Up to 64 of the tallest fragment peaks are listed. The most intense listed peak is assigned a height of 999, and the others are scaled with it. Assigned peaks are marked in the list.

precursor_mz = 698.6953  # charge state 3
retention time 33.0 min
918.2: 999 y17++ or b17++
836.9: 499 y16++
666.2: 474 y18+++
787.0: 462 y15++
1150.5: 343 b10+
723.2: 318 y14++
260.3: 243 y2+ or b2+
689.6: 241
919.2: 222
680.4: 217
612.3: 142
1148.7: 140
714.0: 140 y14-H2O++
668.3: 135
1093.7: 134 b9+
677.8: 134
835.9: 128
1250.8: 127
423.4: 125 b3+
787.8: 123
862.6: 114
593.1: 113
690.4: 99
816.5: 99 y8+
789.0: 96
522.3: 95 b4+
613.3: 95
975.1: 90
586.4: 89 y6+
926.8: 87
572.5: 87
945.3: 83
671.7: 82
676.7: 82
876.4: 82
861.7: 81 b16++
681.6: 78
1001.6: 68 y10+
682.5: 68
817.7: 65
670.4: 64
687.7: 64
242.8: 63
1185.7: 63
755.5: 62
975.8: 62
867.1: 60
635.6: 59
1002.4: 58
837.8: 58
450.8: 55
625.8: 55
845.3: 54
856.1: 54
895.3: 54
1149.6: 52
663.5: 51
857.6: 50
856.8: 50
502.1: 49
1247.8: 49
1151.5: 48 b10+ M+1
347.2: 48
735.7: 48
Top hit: VC[Carbamidomethyl]YVKPSC[Carbamidomethyl]VGKDDAAAILK (0.99)
Calculated monoisotopic mass: 2093.0649 Da | Error: -0.4 ppm | Cleavages seen: 9 of 18 | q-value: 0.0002 | Precursor neutral mass: 2093.064 Da

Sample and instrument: The sample was prepared from Verticillium longisporum. Sample details: strain: Vl43; material: culture supernatant (exoproteome); medium: simulated xylem medium; time: 4 days in test medium after 4 days pre-culture. Digestion was done with trypsin. Which instrument and fragmentation? LTQ Orbitrap Velos and CID. Low-resolution MS/MS; allow 0.5 m/z on fragment masses.